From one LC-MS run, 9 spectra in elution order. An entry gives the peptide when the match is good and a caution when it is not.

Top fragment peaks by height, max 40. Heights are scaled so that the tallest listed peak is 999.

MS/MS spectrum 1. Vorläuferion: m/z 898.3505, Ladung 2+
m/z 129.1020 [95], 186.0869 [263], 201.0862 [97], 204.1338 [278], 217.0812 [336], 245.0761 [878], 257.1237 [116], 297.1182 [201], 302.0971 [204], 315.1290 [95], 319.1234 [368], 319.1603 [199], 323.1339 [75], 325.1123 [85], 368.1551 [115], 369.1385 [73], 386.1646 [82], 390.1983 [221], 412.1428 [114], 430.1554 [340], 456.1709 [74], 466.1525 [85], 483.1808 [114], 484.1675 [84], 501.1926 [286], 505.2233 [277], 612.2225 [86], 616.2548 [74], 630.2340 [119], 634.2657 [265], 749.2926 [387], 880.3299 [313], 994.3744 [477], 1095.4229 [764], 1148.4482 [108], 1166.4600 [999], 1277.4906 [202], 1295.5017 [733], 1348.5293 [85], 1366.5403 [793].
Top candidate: DEGQAEATNMDEDADGK
Probability: 0.99
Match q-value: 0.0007
Peaks accounted for:
* 204.1338 = y2+
* 319.1603 = y3+
* 390.1983 = y4+
* 505.2233 = y5+
* 634.2657 = y6+
* 749.2926 = y7+
* 880.3299 = y8+
* 994.3744 = y9+
* 1095.4229 = y10+
* 1166.4600 = y11+
* 1295.5017 = y12+
* 1366.5403 = y13+
* 245.0761 = b2+
* 302.0971 = b3+
* 430.1554 = b4+
* 501.1926 = b5+
* 630.2340 = b6+
* 129.1020 = y1-H2O+
* 616.2548 = y6-H2O+
* 1148.4482 = y11-H2O+
* 1277.4906 = y12-H2O+
* 1348.5293 = y13-H2O+
* 412.1428 = b4-H2O+
* 483.1808 = b5-H2O+
* 484.1675 = b5-NH3+
* 612.2225 = b6-H2O+
* 217.0812 = a2+
* 186.0869 = internal GQ
* 201.0862 = internal AE
* 257.1237 = internal GQA
* 297.1182 = internal EGQ-H2O
* 315.1290 = internal EGQ
* 386.1646 = internal EGQA

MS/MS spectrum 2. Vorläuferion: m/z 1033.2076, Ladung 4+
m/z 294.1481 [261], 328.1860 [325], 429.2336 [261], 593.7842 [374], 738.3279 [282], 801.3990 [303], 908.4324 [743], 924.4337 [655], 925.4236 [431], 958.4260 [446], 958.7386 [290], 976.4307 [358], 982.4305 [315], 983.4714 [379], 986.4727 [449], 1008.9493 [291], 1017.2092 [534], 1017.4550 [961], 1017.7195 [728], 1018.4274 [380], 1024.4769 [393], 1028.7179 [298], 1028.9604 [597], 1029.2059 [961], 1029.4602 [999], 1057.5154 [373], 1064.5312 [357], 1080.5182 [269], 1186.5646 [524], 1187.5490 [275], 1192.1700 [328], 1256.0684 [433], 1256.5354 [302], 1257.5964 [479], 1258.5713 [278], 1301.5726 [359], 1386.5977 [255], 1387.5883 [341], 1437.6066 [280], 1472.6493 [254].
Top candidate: VEVTKDEGQAEATNMDEDADGKKEQTDDGVSVEDTVM(ox)K
Probability: 0.75
Also possible: VEVTKDEGQAEATNM(ox)DEDADGKKEQTDDGVSVEDTVMK, probability 0.15
These differ only in where the modification sits.
Peaks accounted for (top candidate):
* 294.1481 = y2+
* 738.3279 = y6+
* 924.4337 = y8+
* 1080.5182 = y10+
* 1386.5977 = y25++
* 958.4260 = y26+++
* 1472.6493 = y27++
* 328.1860 = b3+
* 429.2336 = b4+
* 801.3990 = b7+
* 986.4727 = b9+
* 1057.5154 = b10+
* 1186.5646 = b11+
* 593.7842 = b11++
* 1257.5964 = b12+
* 1017.2092 = parent-CH4SO++++
* 1028.7179 = parent-H2O++++
* 1028.9604 = parent-NH3++++
* 1017.4550 = parent-CH4SO++++ 13C
* 1029.2059 = parent-NH3++++ 13C
* 1029.4602 = parent-NH3++++ 13C2

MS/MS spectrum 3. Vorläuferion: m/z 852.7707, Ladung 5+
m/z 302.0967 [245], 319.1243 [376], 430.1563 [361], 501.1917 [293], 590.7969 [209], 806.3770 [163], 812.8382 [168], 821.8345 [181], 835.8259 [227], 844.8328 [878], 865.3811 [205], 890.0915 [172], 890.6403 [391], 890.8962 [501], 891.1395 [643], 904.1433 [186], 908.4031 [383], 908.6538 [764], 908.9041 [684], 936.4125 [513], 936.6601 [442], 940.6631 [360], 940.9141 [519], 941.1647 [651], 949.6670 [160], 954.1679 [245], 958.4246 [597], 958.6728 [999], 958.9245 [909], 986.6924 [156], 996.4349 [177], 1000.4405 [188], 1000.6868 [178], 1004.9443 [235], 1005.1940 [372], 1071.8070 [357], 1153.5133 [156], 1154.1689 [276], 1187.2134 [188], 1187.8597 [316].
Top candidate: DEGQAEATNMDEDADGKKEQTDDGVSVEDTVM(ox)KENVESK
Probability: 0.50
Also possible: DEGQAEATNM(ox)DEDADGKKEQTDDGVSVEDTVMKENVESK, probability 0.05; something unlisted, probability 0.45
These differ only in where the modification sits.
Peaks accounted for (top candidate):
* 590.7969 = y10++
* 890.0915 = y24+++
* 1071.8070 = y29+++
* 1153.5133 = y31+++
* 302.0967 = b3+
* 430.1563 = b4+
* 501.1917 = b5+

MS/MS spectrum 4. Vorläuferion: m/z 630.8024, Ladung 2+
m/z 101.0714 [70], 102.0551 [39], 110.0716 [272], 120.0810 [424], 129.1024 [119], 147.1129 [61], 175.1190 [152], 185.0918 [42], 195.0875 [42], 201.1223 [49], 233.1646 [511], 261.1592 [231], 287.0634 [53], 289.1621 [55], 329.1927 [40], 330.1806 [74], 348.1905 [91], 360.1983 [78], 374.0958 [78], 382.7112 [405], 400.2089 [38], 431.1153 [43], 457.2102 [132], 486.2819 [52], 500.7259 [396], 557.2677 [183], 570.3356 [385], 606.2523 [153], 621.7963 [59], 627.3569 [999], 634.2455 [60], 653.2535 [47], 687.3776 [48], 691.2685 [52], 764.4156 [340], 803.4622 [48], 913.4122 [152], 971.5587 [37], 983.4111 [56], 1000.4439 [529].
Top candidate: FLSC[+45.9877]HGPLANR
Probability: 0.90
Peaks accounted for:
* 175.1190 = y1+
* 289.1621 = y2+
* 360.1983 = y3+
* 570.3356 = y5+
* 627.3569 = y6+
* 764.4156 = y7+
* 382.7112 = y7++
* 913.4122 = y8+
* 457.2102 = y8++
* 1000.4439 = y9+
* 500.7259 = y9++
* 557.2677 = y10++
* 261.1592 = b2+
* 348.1905 = b3+
* 634.2455 = b5+
* 691.2685 = b6+
* 983.4111 = y9-NH3+
* 330.1806 = b3-H2O+
* 233.1646 = a2+
* 606.2523 = a5+
* 621.7963 = parent-H2O++
* 195.0875 = internal HG
* 201.1223 = internal LS
* 287.0634 = internal C[+45.9877]H
* 374.0958 = internal SC[+45.9877]H
* 431.1153 = internal SC[+45.9877]HG
* 110.0716 = imm. H
* 120.0810 = imm. F

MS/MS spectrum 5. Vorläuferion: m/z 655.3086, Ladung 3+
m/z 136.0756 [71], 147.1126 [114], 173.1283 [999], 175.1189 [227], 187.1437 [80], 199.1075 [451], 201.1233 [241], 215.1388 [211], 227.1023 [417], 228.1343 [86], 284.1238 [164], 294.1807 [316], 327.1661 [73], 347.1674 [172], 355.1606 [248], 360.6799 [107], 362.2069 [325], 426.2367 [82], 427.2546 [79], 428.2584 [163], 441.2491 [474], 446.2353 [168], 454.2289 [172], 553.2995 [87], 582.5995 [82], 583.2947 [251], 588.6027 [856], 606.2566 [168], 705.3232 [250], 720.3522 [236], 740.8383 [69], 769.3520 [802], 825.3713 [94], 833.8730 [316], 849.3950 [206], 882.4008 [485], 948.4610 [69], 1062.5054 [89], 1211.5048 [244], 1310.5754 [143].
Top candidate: SIPEGAVVC[+45.9877]NVEHHVGDR
Probability: 0.90
Peaks accounted for:
* 175.1189 = y1+
* 347.1674 = y3+
* 446.2353 = y4+
* 583.2947 = y5+
* 720.3522 = y6+
* 360.6799 = y6++
* 849.3950 = y7+
* 948.4610 = y8+
* 1062.5054 = y9+
* 1211.5048 = y10+
* 606.2566 = y10++
* 1310.5754 = y11+
* 705.3232 = y12++
* 740.8383 = y13++
* 769.3520 = y14++
* 833.8730 = y15++
* 882.4008 = y16++
* 588.6027 = y16+++
* 201.1233 = b2+
* 173.1283 = a2+
* 199.1075 = internal PE-CO
* 227.1023 = internal PE
* 228.1343 = internal GAV
* 284.1238 = internal PEG
* 355.1606 = internal PEGA
* 454.2289 = internal PEGAV
* 553.2995 = internal PEGAVV

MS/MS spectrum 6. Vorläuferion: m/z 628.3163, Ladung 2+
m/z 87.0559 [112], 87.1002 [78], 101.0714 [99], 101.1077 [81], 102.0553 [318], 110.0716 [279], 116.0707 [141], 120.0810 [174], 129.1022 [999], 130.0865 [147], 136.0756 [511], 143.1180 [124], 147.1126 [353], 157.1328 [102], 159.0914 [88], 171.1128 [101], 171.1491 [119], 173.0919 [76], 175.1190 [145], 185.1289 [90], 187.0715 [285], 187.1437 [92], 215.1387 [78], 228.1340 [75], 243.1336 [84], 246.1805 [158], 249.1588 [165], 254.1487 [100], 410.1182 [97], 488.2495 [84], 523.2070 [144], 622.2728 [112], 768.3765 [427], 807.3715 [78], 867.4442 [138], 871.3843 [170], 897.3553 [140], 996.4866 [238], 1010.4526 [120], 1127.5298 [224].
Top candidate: KMEVPYC[+45.9877]IVK
Probability: 0.90
Peaks accounted for:
* 147.1126 = y1+
* 246.1805 = y2+
* 768.3765 = y6+
* 867.4442 = y7+
* 996.4866 = y8+
* 1127.5298 = y9+
* 488.2495 = b4+
* 1010.4526 = b8+
* 129.1022 = y1-H2O+
* 130.0865 = y1-NH3+
* 101.1077 = a1+
* 410.1182 = internal PYC[+45.9877]
* 523.2070 = internal PYC[+45.9877]I
* 622.2728 = internal PYC[+45.9877]IV
* 102.0553 = imm. E
* 136.0756 = imm. Y

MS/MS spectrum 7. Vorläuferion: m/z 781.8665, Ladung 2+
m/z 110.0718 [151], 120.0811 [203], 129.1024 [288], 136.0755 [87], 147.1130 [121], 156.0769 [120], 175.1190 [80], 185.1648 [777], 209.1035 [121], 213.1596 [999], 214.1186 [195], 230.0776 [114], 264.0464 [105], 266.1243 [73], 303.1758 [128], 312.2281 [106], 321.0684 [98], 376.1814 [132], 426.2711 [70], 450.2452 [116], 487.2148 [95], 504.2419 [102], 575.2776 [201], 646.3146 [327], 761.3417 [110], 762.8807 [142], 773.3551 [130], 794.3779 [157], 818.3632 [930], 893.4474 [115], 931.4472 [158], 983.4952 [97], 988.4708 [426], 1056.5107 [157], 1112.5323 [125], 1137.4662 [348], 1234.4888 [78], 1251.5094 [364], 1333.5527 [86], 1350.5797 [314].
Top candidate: IVVNC[+45.9877]GIGDAAQNDK
Probability: 0.90
Peaks accounted for:
* 147.1130 = y1+
* 376.1814 = y3+
* 504.2419 = y4+
* 646.3146 = y6+
* 761.3417 = y7+
* 818.3632 = y8+
* 931.4472 = y9+
* 1137.4662 = y11+
* 1251.5094 = y12+
* 1350.5797 = y13+
* 213.1596 = b2+
* 312.2281 = b3+
* 426.2711 = b4+
* 129.1024 = y1-H2O+
* 487.2148 = y4-NH3+
* 1234.4888 = y12-NH3+
* 1333.5527 = y13-NH3+
* 185.1648 = a2+
* 773.3551 = parent-NH3++
* 214.1186 = internal VN
* 230.0776 = internal ND
* 264.0464 = internal NC[+45.9877]
* 321.0684 = internal NC[+45.9877]G

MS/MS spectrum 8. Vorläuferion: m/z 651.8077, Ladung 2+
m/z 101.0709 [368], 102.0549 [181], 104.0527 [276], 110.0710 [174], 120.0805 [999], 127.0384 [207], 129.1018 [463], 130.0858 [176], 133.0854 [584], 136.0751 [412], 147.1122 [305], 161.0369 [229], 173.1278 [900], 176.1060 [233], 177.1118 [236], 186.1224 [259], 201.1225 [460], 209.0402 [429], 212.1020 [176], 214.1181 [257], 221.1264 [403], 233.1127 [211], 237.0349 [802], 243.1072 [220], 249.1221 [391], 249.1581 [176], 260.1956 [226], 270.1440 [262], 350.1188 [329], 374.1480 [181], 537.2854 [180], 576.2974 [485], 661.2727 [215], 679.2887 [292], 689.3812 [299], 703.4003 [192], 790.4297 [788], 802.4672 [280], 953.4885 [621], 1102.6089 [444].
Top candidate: SC[+45.9877]LYTISNDIK
Probability: 0.90
Peaks accounted for:
* 147.1122 = y1+
* 260.1956 = y2+
* 576.2974 = y5+
* 689.3812 = y6+
* 790.4297 = y7+
* 953.4885 = y8+
* 237.0349 = b2+
* 350.1188 = b3+
* 129.1018 = y1-H2O+
* 130.0858 = y1-NH3+
* 209.0402 = a2+
* 136.0751 = imm. Y

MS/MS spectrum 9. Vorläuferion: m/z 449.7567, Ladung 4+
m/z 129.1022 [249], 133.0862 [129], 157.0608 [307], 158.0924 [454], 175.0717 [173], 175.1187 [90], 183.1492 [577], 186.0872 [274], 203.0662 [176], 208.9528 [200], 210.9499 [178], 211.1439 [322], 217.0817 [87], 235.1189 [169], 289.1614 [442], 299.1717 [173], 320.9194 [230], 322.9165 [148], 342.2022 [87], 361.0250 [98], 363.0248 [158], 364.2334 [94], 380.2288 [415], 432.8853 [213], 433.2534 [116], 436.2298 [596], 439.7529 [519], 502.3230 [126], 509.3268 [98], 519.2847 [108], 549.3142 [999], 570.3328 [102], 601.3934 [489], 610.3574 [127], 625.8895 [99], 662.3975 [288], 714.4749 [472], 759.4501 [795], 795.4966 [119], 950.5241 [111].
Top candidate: SDETLKLLHPILFGGR
Probability: 0.99
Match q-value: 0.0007
Peaks accounted for:
* 175.1187 = y1+
* 289.1614 = y3+
* 436.2298 = y4+
* 549.3142 = y5+
* 662.3975 = y6+
* 759.4501 = y7+
* 380.2288 = y7++
* 625.8895 = y11++
* 570.3328 = y15+++
* 203.0662 = b2+
* 519.2847 = b9++
* 158.0924 = y1-NH3+
* 175.0717 = a2+
* 183.1492 = internal PI-CO
* 211.1439 = internal PI
* 235.1189 = internal HP
* 364.2334 = internal LLH

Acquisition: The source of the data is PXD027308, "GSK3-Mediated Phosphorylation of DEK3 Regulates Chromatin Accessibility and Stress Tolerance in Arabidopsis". The sample material stems from Arabidopsis thaliana. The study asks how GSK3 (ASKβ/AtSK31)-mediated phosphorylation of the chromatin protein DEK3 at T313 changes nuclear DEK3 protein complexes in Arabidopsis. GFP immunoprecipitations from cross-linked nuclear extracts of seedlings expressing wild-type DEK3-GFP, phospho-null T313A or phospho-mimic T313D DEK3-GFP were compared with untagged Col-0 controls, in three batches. Experimental condition: material: seedling nuclei; time: 10 days old; genotype: DEK3-GFP wild type; treatment: GFP immunoprecipitation; extract: anti-GFP pull-down of cross-linked nuclear extract. The digestion used trypsin. Fragment spectra were generated by HCD and measured on Q Exactive.